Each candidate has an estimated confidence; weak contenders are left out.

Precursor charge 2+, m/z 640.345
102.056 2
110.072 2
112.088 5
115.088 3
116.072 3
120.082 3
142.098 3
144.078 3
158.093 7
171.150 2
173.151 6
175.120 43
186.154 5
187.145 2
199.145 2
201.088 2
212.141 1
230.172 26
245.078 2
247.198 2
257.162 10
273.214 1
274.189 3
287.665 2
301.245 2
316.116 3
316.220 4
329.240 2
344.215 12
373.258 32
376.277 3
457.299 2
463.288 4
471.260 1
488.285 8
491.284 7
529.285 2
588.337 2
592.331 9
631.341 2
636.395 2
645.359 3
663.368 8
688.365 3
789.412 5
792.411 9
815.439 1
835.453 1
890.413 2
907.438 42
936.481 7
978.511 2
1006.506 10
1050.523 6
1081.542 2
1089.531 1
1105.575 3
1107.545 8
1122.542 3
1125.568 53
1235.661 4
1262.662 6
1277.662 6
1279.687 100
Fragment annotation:
y1 +R 175.120
y2 +V 274.189
y3 +V 373.258
y4 +D 488.285
y6 +AE 688.365
y7 +T 789.412
y8 +F 936.481
b1 +[TMT6plex]-N 344.215
b2 +F 491.284
b3 +T 592.331
b4 +A 663.368
b5 +E 792.411
b6 +D 907.438
b7 +V 1006.506
b8 +V 1105.575
y1-NH3 158.093
y2-NH3 257.162
y4-NH3 471.260
b4-H2O 645.359
b6-NH3 890.413
a1 316.220
a2 463.288
a7 978.511
parent-H2O++ 631.341
parent 1279.687
internal VV-CO 171.150
internal VV 199.145
internal AE 201.088
internal ED 245.078
internal AED 316.116
immonium E 102.056
immonium R-NH3 112.088
immonium F 120.082
intact tag 230.172
Likeliest peptide: [TMT6plex]-NFTAEDVVR
ID confidence: secure
Modifications: a TMT 6/10/11-plex tag on the N-terminus
Molecular formula: C53[13C]4H91N14[15N]O18
Explained intensity: 73%
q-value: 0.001
From protein: Isocitrate lyase (iclB, Q0K9J7)
Position in protein: 26-34
Measured neutral mass: 1278.675 Da

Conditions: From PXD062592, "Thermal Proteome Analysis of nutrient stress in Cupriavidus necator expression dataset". This sample is of Cupriavidus necator H16 origin. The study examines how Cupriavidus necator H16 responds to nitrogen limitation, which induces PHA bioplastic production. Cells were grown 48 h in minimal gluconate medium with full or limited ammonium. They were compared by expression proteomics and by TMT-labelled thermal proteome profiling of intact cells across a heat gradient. Sample conditions: strain: H16; material: cells. Proteins were subjected to digestion with trypsin. Instrument: Q Exactive. Fragments with a clear isotope pattern were recalculated as singly charged ions.